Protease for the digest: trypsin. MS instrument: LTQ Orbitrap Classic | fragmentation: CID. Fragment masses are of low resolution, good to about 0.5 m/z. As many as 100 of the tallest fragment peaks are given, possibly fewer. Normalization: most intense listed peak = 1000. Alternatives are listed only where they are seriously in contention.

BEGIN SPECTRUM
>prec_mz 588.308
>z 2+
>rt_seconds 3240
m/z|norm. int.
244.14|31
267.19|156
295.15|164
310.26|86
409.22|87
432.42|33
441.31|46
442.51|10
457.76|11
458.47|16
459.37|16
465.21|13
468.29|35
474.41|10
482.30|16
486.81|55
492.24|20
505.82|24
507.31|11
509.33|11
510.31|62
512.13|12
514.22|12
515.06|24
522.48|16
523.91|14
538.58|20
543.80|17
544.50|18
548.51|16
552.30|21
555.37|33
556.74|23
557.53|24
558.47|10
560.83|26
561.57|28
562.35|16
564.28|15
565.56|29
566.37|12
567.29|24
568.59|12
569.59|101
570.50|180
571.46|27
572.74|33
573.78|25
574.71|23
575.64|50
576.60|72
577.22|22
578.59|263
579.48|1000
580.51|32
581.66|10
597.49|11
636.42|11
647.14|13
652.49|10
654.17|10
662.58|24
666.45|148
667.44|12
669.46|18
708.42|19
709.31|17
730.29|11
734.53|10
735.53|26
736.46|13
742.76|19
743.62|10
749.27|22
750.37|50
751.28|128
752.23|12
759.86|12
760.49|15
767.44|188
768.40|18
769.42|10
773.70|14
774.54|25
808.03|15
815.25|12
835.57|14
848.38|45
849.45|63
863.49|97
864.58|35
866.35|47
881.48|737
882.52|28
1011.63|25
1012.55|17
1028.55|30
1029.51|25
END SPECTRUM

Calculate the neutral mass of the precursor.
The value is 1174.601 Da, the product of (m/z − 1.00728) and 2.

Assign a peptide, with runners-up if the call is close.
FFNTSGLVYK
Match confidence: very high

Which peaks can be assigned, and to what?
310.26 [y2], 666.45 [y6], 881.48 [y8], 441.31 [y8++], 1028.55 [y9], 295.15 [b2], 510.31 [b4], 1029.51 [b9], 863.49 [y8-H2O], 492.24 [b4-H2O], 848.38 [b8-H2O], 849.45 [b8-NH3], 267.19 [a2], 409.22 [b3 or y3], 767.44 [y7 or b7], 667.44 [y6 M+1], 864.58 [y8-H2O M+1], 882.52 [y8 M+1]